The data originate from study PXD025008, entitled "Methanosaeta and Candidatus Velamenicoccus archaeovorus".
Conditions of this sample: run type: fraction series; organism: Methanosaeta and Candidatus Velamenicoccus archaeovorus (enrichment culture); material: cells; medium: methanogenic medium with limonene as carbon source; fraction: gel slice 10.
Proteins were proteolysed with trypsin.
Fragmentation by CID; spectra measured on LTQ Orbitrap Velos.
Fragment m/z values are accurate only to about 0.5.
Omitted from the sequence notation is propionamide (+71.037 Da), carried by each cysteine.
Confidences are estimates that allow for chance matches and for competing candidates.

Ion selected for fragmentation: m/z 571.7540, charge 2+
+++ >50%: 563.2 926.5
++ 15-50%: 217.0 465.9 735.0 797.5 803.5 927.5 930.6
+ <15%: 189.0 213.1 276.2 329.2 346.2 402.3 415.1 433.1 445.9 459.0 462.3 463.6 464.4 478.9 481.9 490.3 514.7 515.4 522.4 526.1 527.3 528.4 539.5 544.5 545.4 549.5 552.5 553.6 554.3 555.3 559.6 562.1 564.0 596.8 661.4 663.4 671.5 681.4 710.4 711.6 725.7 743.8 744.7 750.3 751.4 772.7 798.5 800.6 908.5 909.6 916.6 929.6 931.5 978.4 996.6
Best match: SEESFTWEK
Confidence: confident
Modified residues: none | Calculated mass: 1141.4928 Da | Mass error: +0.6 ppm | Matched intensity: 35% | Bond coverage: 6 of 8 | Precursor neutral mass: 1141.493 Da
Peak assignments: y2 = 276.2, y3 = 462.3, y5 = 710.4, y6 = 797.5, y7 = 926.5, b2 = 217.0, b3 = 346.2, b6 = 681.4, b8 = 996.6, y4-H2O = 545.4, y7-H2O = 908.5, b4-H2O = 415.1, b6-H2O = 663.4, b8-H2O = 978.4, y5 M+1 = 711.6, y6 M+1 = 798.5, y7-H2O M+1 = 909.6, y7 M+1 = 927.5